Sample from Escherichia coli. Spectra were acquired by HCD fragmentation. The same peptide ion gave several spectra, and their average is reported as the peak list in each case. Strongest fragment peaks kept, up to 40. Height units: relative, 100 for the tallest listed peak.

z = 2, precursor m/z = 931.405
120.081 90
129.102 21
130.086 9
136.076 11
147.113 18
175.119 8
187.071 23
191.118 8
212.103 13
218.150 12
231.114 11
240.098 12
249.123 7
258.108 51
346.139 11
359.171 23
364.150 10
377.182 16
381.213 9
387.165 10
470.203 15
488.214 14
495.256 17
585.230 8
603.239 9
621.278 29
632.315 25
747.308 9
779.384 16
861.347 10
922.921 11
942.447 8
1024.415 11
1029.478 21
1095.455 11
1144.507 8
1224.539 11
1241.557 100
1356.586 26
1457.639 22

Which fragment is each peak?
147.113 (y1), 218.150 (y2), 381.213 (y3), 495.256 (y4), 632.315 (y5), 779.384 (y6), 942.447 (y7), 1029.478 (y8), 1144.507 (y9), 1241.557 (y10), 621.278 (y10^2+), 1356.586 (y11), 1457.639 (y12), 187.071 (b2), 258.108 (b3), 129.102 (y1-H2O), 130.086 (y1-NH3), 1224.539 (y10-NH3), 240.098 (b3-H2O), 387.165 (b4-H2O), 488.214 (b5-H2O), 603.239 (b6-H2O), 231.114 (FT-H2O internal), 249.123 (FT internal), 346.139 (FTD-H2O internal), 364.150 (FTD internal), 377.182 (GAFT internal), 747.308 (PDSYFH internal), 120.081 (immonium F), 136.076 (immonium Y)

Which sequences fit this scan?
EGAFTDPDSYFHNYAK, 99%

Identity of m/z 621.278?
The signal at m/z 621.278 corresponds to y10^2+, namely the last 10 residues (PDSYFHNYAK), charge 2+.

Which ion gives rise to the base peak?
The annotation at m/z 1241.557 is y10, which stands for the last 10 residues (PDSYFHNYAK), charge 1+.

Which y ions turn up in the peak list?
y1, y2, y3, y4, y5, y6, y7, y8, y9, y10, y11 and y12.